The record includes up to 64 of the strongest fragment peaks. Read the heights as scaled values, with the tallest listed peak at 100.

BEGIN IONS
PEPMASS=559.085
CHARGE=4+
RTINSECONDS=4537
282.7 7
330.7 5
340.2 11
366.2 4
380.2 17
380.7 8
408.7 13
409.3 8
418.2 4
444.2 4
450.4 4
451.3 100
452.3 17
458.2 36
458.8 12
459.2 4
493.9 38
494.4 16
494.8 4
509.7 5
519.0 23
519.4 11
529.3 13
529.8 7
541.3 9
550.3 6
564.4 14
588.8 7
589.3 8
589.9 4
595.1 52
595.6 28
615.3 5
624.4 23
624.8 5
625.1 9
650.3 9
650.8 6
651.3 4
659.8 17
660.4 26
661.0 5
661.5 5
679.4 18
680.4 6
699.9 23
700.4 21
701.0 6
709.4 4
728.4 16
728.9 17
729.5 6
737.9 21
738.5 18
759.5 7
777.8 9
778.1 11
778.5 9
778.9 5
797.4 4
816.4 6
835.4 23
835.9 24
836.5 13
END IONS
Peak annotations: y(1) +K(tmtpro) 451.3, y(2) +L 564.4, y(2)++ 282.7, y(3) +D 679.4, y(3)++ 340.2, y(4) +V 778.5, y(5)++ +G 418.2, y(8)++ +NQV 588.8, y(9)++ +A 624.4, y(10)++ +A 659.8, y(11)++ +V 709.4, y(12)++ +G 737.9, b(4) 660.4, b(5) +V 759.5, b(6) +G 816.4, b(8)++ +VA 493.9, b(9)++ +A 529.3, b(11)++ +NQ 650.3, b(12)++ +V 699.9, b(13)++ +G 728.4, b(14)++ +V 778.1, b(15)++ +D 835.9, y(1) M+1 452.3, y(3) M+1 680.4
Top candidate: (tmtpro)-VAQGVGVAANQVGVDLK(tmtpro) (99%)
Matched intensity: 49%
Bonds covered: 12 of 16
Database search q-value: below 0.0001
Organism: Streptomyces formicae
Neutral mass: 2232.311 Da
Order taken from the database: V1-G4, N10-Q11

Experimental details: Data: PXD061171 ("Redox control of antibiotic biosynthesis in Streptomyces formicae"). Sample: Streptomyces formicae. Conditions of this sample: material: whole-cell biomass; medium: SFM agar; time: 5 days growth. The digestion used trypsin. Data were collected with CID fragmentation on Orbitrap Eclipse. Fragments were measured at unit resolution, so match them within 0.5 m/z.